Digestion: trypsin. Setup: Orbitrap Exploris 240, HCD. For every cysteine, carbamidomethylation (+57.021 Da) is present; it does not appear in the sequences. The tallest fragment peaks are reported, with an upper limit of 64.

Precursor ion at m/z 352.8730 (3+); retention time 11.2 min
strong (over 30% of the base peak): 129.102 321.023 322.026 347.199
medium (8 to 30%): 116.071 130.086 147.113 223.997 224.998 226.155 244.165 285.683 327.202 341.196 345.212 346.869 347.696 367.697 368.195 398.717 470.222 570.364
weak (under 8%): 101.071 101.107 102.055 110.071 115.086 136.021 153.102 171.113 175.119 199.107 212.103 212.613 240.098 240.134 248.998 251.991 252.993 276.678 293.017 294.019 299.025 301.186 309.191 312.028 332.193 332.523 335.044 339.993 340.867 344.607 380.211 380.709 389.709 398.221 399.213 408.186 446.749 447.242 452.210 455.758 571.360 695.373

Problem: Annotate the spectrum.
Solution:
147.113  y1 +K
244.165  y2 +P
345.212  y3 +T
570.364  y5 +PK
285.683  y5++
129.102  y1-H2O
130.086  y1-NH3
226.155  y2-H2O
327.202  y3-H2O
276.678  y5-H2O++
240.098  b2-H2O
368.195  b3-H2O
470.222  b4-NH3
695.373  b6-NH3
347.696  b6-H2O++
398.221  b7-H2O++
398.717  b7-NH3++
446.749  b8-H2O++
447.242  b8-NH3++
101.071  a1
346.869  p-H2O+++
347.199  p-NH3+++
101.107  imm(K)
102.055  imm(E)

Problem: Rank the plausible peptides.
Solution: QEKTPKTPK (0.99)

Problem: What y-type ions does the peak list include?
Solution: y1, y2, y3 and y5.

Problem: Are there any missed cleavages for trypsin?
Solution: Missed after K3 and K6; count 2.

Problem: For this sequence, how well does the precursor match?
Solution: Referenced to the computed m/z of 352.8731, the error is -0.3 ppm.

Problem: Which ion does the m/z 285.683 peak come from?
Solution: Identity of m/z 285.683: y5++ - the last 5 residues (PKTPK), charge 2+.